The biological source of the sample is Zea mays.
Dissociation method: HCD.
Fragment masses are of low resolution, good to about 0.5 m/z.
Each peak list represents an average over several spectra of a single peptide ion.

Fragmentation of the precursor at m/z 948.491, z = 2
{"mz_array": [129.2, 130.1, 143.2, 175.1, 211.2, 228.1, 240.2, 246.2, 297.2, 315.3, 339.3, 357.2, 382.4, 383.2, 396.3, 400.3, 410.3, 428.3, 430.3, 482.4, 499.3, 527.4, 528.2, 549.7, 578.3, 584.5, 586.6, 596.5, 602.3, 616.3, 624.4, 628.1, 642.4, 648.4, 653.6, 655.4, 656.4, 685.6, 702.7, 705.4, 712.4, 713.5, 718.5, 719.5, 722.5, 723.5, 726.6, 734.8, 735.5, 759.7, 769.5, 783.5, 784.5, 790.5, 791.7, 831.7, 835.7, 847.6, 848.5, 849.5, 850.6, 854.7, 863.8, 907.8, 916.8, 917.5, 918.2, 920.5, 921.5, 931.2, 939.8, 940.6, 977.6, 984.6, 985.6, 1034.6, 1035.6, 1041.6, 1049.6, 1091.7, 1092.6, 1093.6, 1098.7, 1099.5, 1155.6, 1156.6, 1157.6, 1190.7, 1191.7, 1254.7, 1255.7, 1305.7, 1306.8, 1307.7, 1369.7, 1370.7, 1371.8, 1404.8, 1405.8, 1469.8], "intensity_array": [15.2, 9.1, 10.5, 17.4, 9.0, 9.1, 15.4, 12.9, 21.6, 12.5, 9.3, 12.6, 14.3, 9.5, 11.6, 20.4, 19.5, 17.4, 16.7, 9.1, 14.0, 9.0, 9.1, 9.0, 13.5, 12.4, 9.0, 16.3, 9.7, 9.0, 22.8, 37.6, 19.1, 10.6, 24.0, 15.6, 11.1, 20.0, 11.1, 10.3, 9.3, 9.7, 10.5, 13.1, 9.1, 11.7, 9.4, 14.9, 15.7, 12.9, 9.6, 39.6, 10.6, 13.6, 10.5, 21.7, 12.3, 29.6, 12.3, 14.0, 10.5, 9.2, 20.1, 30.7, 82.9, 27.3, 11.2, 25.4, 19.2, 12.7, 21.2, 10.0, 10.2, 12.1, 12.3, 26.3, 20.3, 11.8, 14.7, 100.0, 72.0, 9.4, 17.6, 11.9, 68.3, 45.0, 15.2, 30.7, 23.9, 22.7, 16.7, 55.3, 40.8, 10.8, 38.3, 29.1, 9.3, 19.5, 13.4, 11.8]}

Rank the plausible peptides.
GLGSLVDVGGGHGAAAM(ox)AIAR [very strong]

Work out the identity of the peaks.
1155.6 (y(13)); 1156.6 (y(13) iso1); 1369.7 (y(15)); 628.1 (y(14)^2+); 847.6 (y(9)); 1370.7 (y(15) iso1); 624.4 (b(7)-H2O); 1254.7 (y(14)); 297.2 (b(4)-H2O); 939.8 (precursor-H2O^2+); 400.3 (a(5)); 863.8 (y(19)^2+); 685.6 (y(15)^2+); 410.3 (b(5)-H2O); 642.4 (b(7)); 1098.7 (y(12)); 175.1 (y(1)); 428.3 (b(5)); 1255.7 (y(14) iso1); 430.3 (y(4)); 1049.6 (b(12)); 499.3 (a(6)); 790.5 (y(8)); 719.5 (y(7)); 246.2 (y(2)); 315.3 (b(4)); 848.5 (y(9) iso1); 984.6 (y(10)); 1099.5 (y(12) iso1); 1041.6 (y(11)); 723.5 (b(8)-H2O); 648.4 (y(6)); 143.2 (a(2)); 713.5 (a(8)); 228.1 (b(3)); 527.4 (b(6))

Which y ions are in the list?
y1, y2, y4, y6, y7, y8, y9, y10, y11, y12, y13, y14, y15 and y19.

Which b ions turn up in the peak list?
b3, b4, b5, b6, b7 and b12.

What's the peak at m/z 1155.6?
mz=1155.6; ion=y(13); description=the last 13 residues (GGGHGAAAMAIAR), charge 1+